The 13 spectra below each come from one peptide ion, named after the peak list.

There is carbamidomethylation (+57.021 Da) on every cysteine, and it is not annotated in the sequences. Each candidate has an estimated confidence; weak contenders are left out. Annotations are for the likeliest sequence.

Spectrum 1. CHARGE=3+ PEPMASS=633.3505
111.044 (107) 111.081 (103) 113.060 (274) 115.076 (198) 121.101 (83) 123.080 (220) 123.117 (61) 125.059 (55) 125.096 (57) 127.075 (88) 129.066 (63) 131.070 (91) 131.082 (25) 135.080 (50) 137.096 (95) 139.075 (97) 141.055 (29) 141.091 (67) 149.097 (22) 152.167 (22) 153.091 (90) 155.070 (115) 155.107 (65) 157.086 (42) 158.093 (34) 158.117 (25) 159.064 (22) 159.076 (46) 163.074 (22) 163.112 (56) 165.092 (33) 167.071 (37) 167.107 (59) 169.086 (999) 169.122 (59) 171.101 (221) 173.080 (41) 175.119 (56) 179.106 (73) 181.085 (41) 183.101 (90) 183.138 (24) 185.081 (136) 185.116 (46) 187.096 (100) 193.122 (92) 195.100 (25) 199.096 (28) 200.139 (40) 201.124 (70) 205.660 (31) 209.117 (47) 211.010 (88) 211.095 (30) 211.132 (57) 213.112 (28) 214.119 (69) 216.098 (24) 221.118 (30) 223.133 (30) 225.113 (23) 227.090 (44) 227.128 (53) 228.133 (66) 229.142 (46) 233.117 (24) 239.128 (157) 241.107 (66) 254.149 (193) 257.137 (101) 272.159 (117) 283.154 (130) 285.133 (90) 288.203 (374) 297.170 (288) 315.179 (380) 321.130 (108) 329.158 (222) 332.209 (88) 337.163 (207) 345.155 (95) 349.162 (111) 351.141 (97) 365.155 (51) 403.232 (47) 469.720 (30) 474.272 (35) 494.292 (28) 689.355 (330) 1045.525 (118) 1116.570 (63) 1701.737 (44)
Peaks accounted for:
y1: 175.12
y2: 288.20
y3: 403.23
y4: 474.27
y6: 689.36
y10: 1045.53
y11: 1116.57
b2: 159.08
b3: 272.16
y1-NH3: 158.09
b3-H2O: 254.15
a2: 131.08
Best hit: ASLALVNLAGADLSQADLR 99%
Molecular formula: C81H140N24O28; From protein: Pentapeptide repeat (Synpcc7942_0415, Q31R72); Observed mass: 1897.030 Da

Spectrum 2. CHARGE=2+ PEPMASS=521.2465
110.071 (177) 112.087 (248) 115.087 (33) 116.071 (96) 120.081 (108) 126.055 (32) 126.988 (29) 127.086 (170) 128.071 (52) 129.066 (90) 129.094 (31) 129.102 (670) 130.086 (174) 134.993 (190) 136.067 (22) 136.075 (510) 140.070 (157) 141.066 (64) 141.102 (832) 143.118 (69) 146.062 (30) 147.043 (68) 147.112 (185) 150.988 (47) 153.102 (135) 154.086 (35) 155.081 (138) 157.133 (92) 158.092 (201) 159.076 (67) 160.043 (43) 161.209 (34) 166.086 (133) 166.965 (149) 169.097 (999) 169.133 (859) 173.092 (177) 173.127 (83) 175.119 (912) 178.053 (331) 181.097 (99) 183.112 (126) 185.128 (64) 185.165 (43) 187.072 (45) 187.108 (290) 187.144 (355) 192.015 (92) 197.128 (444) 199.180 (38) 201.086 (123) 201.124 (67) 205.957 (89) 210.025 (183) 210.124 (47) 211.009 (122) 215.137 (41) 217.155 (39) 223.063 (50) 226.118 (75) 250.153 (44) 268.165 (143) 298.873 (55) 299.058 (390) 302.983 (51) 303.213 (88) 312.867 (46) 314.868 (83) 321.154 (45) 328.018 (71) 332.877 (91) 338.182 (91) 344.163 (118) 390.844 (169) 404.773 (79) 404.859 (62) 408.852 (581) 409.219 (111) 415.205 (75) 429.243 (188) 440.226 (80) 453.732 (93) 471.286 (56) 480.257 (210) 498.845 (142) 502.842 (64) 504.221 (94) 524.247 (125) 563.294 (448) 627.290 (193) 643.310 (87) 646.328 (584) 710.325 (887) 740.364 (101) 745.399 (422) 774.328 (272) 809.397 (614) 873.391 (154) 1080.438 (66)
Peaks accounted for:
y1: 175.12
y2: 338.18
y3: 409.22
y4: 480.26
y5: 627.29
y6: 774.33
y7: 873.39
b2: 169.10
b3: 268.17
b4: 415.21
y1-NH3: 158.09
y2-NH3: 321.15
y5-CH4SO: 563.29
y6-CH4SO: 710.33
y7-CH4SO: 809.40
b3-H2O: 250.15
a2: 141.10
int. PVM(ox): 344.16
imm(R-NH3): 112.09
imm(Y): 136.08
Best hit: APVM(ox)M(ox)AAYR 99%
Molecular formula: C44H72N12O13S2; From protein: 4-hydroxy-3-methylbut-2-en-1-yl diphosphate synthase (ferredoxin) (ispG, Q31QC4); Observed mass: 1040.478 Da

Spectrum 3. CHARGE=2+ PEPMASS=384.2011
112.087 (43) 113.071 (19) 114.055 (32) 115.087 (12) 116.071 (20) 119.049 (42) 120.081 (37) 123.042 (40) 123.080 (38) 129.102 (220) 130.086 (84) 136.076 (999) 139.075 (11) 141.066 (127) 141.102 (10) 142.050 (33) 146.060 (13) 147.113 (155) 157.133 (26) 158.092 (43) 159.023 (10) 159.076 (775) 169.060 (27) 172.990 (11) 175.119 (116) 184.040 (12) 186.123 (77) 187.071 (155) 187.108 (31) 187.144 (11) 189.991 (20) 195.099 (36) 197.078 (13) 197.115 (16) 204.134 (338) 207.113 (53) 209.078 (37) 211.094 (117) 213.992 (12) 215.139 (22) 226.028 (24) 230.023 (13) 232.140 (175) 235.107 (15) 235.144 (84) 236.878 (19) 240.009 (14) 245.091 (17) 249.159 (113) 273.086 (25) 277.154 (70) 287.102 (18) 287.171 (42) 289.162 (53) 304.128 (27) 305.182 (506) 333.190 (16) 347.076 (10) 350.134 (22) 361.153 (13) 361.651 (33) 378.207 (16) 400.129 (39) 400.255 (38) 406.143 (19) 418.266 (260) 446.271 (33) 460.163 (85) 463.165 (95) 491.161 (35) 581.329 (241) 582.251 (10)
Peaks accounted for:
y1: 147.11
y2: 204.13
y3: 305.18
y4: 418.27
y5: 581.33
b2: 187.07
b3: 350.13
y1-H2O: 129.10
y1-NH3: 130.09
y2-H2O: 186.12
y2-NH3: 187.11
y3-H2O: 287.17
y4-H2O: 400.26
b2-H2O: 169.06
a2: 159.08
int. LT-CO: 187.14
int. AY-CO: 207.11
int. LT: 215.14
int. AY: 235.11
int. YL-CO: 249.16
int. YL: 277.15
imm(Y): 136.08
Best hit: DAYLTGK 98%
Molecular formula: C34H54N8O12; From protein: DNA gyrase subunit A (gyrA, Q31RN3); Observed mass: 766.388 Da

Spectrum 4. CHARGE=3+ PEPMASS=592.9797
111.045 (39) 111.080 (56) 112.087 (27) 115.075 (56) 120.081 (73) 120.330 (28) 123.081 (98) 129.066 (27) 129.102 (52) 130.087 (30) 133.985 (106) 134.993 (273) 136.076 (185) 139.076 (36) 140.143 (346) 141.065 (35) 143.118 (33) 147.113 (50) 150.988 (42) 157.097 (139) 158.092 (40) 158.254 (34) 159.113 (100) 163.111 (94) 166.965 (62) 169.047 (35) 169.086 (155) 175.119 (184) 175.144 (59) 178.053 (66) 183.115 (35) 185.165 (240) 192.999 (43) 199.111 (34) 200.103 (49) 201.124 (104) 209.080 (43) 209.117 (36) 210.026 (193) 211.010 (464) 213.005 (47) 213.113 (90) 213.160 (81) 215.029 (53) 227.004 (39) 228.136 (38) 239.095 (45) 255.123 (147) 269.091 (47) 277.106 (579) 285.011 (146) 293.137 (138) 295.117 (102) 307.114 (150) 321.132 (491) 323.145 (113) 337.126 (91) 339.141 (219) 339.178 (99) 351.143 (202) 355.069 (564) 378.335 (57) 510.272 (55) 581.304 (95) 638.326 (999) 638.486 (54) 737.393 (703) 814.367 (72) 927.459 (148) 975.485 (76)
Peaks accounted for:
y1: 175.12
y4: 510.27
y5: 581.30
y6: 638.33
y7: 737.39
b8: 814.37
b9: 927.46
y1-NH3: 158.09
a2: 159.11
int. GAA: 200.10
int. VGA: 228.14
imm(R-NH3): 112.09
imm(Y): 136.08
Best hit: VSVQDNGNLLVGAAYTR 90%
Molecular formula: C76H125N23O26; From protein: SpoVT-AbrB domain-containing protein (Synpcc7942_2255, Q31KY4); Observed mass: 1775.917 Da

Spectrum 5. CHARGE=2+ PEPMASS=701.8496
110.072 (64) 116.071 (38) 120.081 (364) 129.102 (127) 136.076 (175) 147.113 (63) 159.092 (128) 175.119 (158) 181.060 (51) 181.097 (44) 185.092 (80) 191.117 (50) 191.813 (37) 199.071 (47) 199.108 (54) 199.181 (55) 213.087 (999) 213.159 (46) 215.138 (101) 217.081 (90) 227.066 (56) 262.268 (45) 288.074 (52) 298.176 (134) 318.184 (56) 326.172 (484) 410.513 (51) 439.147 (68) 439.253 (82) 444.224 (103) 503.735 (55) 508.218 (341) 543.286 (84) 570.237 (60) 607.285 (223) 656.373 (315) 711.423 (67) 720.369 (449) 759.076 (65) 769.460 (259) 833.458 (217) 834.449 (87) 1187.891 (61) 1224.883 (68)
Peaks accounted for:
y1: 175.12
y4: 508.22
y5: 607.29
y6: 720.37
y7: 833.46
b5: 570.24
y5-CH4SO: 543.29
y6-CH4SO: 656.37
y7-CH4SO: 769.46
b2-H2O: 227.07
b4-H2O: 439.15
a2: 217.08
int. PDI: 326.17
int. PDII: 439.25
Best hit: EDPDIILVGEM(ox)R 90%
Molecular formula: C59H99N15O22S; Observed mass: 1401.685 Da

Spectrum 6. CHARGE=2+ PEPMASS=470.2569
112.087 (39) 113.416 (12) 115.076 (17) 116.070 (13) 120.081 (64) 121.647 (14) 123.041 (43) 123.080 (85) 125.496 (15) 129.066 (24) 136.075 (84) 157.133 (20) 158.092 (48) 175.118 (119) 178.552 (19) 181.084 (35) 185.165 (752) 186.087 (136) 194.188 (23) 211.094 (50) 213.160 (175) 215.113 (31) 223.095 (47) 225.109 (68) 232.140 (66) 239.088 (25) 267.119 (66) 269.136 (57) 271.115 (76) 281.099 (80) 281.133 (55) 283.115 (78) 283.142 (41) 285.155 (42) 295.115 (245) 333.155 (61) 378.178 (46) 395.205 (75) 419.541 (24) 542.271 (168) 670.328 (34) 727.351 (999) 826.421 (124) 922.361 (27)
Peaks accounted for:
y1: 175.12
y2: 232.14
y3: 395.21
y4: 542.27
y5: 670.33
y6: 727.35
y7: 826.42
b2: 213.16
y1-NH3: 158.09
y2-NH3: 215.11
y3-NH3: 378.18
a2: 185.17
int. GQ: 186.09
int. VGQ: 285.16
int. GQF: 333.16
imm(R-NH3): 112.09
imm(F): 120.08
imm(Y): 136.08
Best hit: LVGQFYGR 99%
Molecular formula: C44H66N12O11; From protein: Photosystem II extrinsic protein O (psbO, P11472); Observed mass: 938.499 Da

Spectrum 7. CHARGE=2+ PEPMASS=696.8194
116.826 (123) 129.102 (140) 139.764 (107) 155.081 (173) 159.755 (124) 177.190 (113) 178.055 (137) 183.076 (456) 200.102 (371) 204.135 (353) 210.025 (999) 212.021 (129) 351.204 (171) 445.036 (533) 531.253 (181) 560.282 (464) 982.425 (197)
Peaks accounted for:
y2: 204.14
y3: 351.20
y9: 982.43
b2: 200.10
y1-H2O: 129.10
b2-NH3: 183.08
Best hit: AQGGPGNQAM(ox)NFGK 90%
Molecular formula: C57H89N19O20S; From protein: ATP-dependent zinc metalloprotease FtsH (ftsH, Q31RJ0); Observed mass: 1391.624 Da

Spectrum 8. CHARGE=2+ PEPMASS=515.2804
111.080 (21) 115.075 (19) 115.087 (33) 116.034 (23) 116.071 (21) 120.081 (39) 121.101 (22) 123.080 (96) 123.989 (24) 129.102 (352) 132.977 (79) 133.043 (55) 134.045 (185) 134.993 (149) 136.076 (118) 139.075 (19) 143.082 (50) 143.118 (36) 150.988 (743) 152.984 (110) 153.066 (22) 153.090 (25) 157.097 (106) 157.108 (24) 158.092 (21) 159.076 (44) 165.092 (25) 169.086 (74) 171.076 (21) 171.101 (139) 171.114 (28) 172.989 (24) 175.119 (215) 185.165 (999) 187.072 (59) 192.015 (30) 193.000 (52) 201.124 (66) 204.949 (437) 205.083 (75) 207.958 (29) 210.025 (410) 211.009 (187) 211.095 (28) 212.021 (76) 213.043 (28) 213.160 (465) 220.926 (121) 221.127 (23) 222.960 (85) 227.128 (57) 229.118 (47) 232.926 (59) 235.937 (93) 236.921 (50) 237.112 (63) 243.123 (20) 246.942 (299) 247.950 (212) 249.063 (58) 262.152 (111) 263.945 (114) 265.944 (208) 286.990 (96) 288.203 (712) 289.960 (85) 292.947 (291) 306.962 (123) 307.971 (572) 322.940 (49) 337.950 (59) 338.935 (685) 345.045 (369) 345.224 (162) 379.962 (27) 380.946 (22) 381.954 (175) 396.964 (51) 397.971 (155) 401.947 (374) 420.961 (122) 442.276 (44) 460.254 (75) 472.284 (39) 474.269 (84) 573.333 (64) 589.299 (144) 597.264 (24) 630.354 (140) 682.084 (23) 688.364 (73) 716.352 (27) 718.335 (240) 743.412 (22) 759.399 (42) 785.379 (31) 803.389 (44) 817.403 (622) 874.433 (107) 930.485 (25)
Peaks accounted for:
y1: 175.12
y2: 288.20
y4: 474.27
y5: 589.30
y6: 718.34
y7: 817.40
y8: 930.49
b2: 213.16
y1-H2O: 157.11
y1-NH3: 158.09
a2: 185.17
Best hit: VIVEDADIR 99%
Molecular formula: C44H76N12O16; From protein: Magnesium-chelatase subunit ChlD (chlD, O07345); Observed mass: 1028.546 Da

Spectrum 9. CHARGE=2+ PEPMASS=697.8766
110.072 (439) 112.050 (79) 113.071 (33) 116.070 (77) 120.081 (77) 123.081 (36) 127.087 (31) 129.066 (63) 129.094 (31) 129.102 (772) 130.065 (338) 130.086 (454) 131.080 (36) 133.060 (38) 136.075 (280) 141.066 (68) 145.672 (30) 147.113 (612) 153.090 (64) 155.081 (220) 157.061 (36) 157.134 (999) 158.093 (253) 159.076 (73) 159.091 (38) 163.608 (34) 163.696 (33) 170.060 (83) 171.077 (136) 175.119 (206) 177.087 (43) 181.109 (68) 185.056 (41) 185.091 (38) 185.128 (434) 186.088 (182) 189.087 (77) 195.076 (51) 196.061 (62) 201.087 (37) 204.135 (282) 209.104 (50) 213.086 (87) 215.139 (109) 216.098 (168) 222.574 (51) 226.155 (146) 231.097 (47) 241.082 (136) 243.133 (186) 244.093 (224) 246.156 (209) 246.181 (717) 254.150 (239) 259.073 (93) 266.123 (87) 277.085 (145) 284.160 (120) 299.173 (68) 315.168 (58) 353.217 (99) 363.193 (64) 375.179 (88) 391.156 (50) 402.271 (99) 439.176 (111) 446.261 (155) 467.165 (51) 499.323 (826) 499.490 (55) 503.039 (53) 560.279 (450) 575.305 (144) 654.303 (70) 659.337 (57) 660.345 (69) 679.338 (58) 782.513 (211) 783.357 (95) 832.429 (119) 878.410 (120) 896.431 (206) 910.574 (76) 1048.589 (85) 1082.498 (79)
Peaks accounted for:
y1: 147.11
y2: 246.18
y4: 402.27
y5: 499.32
y8: 782.51
y9: 910.57
b2: 277.09
b8: 896.43
y1-H2O: 129.10
y1-NH3: 130.09
b2-CH4SO: 213.09
b2-H2O: 259.07
b8-CH4SO: 832.43
int. PGV: 254.15
int. QGL: 299.17
int. PGVV: 353.22
imm(H): 110.07
Best hit: EM(ox)AHQGLLPGVVK 99%
Molecular formula: C61H103N17O18S; From protein: Small ribosomal subunit protein uS14 (rpsN, P52858); Observed mass: 1393.739 Da

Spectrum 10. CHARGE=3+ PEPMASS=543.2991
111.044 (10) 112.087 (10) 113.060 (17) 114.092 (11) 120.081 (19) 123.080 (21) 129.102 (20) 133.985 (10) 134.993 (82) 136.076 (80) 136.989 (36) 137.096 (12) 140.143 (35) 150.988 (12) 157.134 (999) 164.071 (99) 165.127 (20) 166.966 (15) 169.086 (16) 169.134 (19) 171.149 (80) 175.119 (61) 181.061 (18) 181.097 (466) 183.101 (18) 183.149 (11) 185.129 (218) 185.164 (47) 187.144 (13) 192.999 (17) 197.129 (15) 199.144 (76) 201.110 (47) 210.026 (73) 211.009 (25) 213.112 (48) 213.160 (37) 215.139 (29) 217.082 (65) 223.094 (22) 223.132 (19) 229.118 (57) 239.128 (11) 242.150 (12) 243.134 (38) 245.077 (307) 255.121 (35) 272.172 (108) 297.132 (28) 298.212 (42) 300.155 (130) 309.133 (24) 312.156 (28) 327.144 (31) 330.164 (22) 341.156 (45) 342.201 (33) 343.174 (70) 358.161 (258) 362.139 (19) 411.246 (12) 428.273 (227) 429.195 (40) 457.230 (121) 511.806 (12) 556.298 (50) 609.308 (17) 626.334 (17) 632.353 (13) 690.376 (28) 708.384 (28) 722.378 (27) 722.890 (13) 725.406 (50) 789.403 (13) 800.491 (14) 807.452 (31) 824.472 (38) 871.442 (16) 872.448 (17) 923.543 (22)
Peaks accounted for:
y1: 175.12
y2: 272.17
y3: 428.27
y6: 789.40
y12^2+: 722.38
b2: 185.13
b3: 300.16
b4: 429.20
y3-NH3: 411.25
y5-CH4SO: 626.33
y6-CH4SO: 725.41
y7-CH4SO: 824.47
y7-NH3: 871.44
y8-CH4SO: 923.54
a2: 157.13
int. VVV: 298.21
int. ELV: 342.20
int. IDE: 358.16
int. VM(ox)D: 362.14
int. DELV: 457.23
imm(R-NH3): 112.09
y7-NH3 iso1: 872.45
Best hit: AIDELVVVVM(ox)DRPR 99%
Molecular formula: C70H122N20O22S; From protein: D-fructose 1,6-bisphosphatase class 2/sedoheptulose 1,7-bisphosphatase (Synpcc7942_0505, Q31QY2); Observed mass: 1626.875 Da

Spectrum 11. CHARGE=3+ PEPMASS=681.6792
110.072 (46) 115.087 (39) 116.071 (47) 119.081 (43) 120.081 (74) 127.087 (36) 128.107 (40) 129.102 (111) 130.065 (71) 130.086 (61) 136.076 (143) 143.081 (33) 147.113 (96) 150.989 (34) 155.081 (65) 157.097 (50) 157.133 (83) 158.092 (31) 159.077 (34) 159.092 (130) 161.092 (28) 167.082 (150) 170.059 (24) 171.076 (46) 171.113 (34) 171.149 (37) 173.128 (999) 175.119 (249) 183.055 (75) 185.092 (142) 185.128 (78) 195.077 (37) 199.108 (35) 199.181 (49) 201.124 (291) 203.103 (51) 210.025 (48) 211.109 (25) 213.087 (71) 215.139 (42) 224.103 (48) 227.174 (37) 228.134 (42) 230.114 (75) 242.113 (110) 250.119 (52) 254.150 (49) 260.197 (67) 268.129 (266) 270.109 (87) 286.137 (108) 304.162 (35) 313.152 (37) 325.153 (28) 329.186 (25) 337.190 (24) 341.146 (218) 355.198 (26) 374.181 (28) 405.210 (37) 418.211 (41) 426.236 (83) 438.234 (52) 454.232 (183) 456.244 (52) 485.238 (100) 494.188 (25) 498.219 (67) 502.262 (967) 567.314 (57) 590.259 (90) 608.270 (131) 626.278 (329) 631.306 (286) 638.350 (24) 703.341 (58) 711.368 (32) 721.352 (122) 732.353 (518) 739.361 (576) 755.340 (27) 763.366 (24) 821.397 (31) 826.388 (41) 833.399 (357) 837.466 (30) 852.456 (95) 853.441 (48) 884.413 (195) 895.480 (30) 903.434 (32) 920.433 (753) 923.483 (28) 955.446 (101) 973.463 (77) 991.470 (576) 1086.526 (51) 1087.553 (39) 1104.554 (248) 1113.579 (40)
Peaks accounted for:
y1: 175.12
y2: 304.16
y3: 405.21
y4: 502.26
y5: 631.31
y6: 732.35
y7: 833.40
y8: 920.43
y9: 991.47
y10: 1104.55
b2: 201.12
b9: 826.39
y1-NH3: 158.09
y4-NH3: 485.24
y9-H2O: 973.46
y16-NH3^2+: 821.40
a2: 173.13
int. PS-CO: 157.10
int. AI-CO: 157.13
int. AS: 159.08
int. PS-H2O: 167.08
int. TP-CO: 171.11
int. PS: 185.09
int. AI: 185.13
int. TP: 199.11
int. IL-CO: 199.18
int. TT: 203.10
int. PD: 213.09
int. IL: 227.17
int. PDG: 270.11
int. PDGA: 341.15
int. PDGAI: 454.23
int. PSTPD: 498.22
int. PDGAIL: 567.31
Best hit: SLPSTPDGAILASTTEPTER 99%
Molecular formula: C86H143N23O34; From protein: Pentapeptide repeat (Synpcc7942_0415, Q31R72); Observed mass: 2042.016 Da

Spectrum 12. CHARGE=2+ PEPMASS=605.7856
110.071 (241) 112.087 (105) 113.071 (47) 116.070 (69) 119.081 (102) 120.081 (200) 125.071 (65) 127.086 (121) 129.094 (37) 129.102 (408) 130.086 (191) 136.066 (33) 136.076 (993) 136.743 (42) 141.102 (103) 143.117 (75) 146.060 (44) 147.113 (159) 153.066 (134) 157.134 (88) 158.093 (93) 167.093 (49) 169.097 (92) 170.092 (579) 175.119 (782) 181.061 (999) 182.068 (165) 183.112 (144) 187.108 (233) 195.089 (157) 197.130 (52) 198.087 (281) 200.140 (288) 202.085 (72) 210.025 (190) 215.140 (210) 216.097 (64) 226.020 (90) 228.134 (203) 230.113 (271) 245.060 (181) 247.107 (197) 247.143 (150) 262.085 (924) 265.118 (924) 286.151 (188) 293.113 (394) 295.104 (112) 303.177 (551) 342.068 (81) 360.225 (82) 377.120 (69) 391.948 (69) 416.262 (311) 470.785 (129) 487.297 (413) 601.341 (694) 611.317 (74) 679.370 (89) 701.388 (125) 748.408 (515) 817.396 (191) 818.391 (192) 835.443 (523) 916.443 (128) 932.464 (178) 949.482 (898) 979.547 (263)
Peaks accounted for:
y1: 175.12
y2: 303.18
y3: 416.26
y4: 487.30
y5: 601.34
y6: 748.41
y7: 835.44
y8: 949.48
b2: 262.09
y1-NH3: 158.09
y2-NH3: 286.15
y8-NH3: 932.46
b2-CH4SO: 198.09
b2-NH3: 245.06
imm(R-NH3): 112.09
imm(F): 120.08
Best hit: NM(ox)NSFNAIQR 99%
Molecular formula: C49H79N17O17S; From protein: Aspartyl/glutamyl-tRNA(Asn/Gln) amidotransferase subunit B (gatB, Q31S19); Observed mass: 1209.557 Da

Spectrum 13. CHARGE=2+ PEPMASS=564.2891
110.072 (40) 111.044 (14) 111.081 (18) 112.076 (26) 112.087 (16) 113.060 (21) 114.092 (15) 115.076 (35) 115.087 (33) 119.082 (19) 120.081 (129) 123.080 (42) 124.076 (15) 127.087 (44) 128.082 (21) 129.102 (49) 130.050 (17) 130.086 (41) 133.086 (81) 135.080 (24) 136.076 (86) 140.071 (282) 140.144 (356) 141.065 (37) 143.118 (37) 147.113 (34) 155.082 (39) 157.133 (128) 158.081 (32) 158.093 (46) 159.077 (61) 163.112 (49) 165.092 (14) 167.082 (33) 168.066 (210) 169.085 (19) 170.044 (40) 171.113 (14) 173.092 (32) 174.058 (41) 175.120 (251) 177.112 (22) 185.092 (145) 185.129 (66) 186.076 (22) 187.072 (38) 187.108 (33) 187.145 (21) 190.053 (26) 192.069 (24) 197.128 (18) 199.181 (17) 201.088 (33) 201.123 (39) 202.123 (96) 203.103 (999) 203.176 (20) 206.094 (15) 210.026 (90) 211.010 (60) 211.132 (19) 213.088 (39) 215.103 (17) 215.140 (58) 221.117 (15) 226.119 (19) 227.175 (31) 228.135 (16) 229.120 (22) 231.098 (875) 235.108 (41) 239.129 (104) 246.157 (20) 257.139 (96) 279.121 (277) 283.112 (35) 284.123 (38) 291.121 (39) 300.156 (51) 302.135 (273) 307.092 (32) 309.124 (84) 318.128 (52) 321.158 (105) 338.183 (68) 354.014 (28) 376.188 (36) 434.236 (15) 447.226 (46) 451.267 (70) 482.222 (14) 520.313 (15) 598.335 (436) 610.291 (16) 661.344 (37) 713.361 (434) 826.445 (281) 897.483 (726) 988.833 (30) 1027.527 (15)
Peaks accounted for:
y1: 175.12
y2: 338.18
y3: 451.27
y4: 598.34
y5: 713.36
y6: 826.45
y7: 897.48
b2: 231.10
b3: 302.14
y1-NH3: 158.09
y2-NH3: 321.16
y3-NH3: 434.24
b2-H2O: 213.09
b3-H2O: 284.12
a2: 203.10
int. AL-CO: 157.13
int. EA-CO: 173.09
int. AL: 185.13
int. EA: 201.09
int. LD-CO: 201.12
int. LD: 229.12
int. ALD: 300.16
int. LDF: 376.19
int. ALDF: 447.23
imm(R-NH3): 112.09
imm(F): 120.08
imm(Y): 136.08
Best hit: TEALDFLYR 99%
Molecular formula: C52H78N12O16; From protein: Nitrate import ATP-binding protein NrtD (nrtD, P38046); Observed mass: 1126.564 Da

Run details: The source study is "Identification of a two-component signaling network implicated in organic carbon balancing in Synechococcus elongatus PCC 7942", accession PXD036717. Organism(s): Synechococcus elongatus PCC 7942 = FACHB-805. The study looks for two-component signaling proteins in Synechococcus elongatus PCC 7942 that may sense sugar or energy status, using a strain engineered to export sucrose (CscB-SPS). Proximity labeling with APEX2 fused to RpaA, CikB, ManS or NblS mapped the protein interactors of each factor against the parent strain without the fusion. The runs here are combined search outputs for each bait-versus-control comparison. Digest: trypsin. The mass spectrometer used for acquisition was Q Exactive. Note that fragments of known charge are reported as if singly charged.